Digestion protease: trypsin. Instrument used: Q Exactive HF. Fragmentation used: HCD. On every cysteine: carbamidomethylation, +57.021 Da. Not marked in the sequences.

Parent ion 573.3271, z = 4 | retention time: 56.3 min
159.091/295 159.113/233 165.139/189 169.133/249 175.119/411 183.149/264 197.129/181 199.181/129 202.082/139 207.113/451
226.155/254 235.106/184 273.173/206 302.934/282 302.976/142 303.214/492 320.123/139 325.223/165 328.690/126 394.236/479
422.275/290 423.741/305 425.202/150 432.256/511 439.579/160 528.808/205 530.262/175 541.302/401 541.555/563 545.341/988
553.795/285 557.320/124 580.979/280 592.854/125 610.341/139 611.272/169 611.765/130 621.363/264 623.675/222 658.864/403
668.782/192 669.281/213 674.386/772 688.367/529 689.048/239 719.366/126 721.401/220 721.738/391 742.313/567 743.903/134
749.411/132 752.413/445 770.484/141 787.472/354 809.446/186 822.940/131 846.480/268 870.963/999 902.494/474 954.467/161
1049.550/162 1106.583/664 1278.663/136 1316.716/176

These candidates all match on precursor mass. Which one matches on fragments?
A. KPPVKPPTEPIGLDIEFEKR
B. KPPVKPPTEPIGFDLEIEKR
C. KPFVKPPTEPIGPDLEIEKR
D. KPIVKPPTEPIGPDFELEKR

Option B.

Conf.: very high
Assigned peaks: 175.119 (y1 +R), 303.214 (y2 +K), 432.256 (y3 +E), 545.341 (y4 +I), 273.173 (y4²⁺), 674.386 (y5 +E), 787.472 (y6 +L), 394.236 (y6²⁺), 902.494 (y7 +D), 1049.550 (y8 +F), 1106.583 (y9 +G), 553.795 (y9²⁺), 610.341 (y10²⁺ +I), 1316.716 (y11 +P), 658.864 (y11²⁺), 439.579 (y11³⁺), 870.963 (y15²⁺), 580.979 (y15³⁺), 623.675 (y16³⁺ +K), 689.048 (y18³⁺ +PV), 721.401 (y19³⁺ +P), 541.302 (y19⁴⁺), 226.155 (b2 +KP), 422.275 (b4 +PV), 592.854 (b11²⁺), 621.363 (b12²⁺ +G), 752.413 (b14²⁺ +FD), 328.690 (y5-H2O²⁺), 743.903 (b14-NH3²⁺), 169.133 (internal-PV-CO), 197.129 (internal-PV), 320.123 (internal-GFD), 325.223 (internal-PVK), 425.202 (internal-PPTE), 530.262 (internal-PIGFD), 541.555 (y19⁴⁺+i), 721.738 (y19³⁺+i)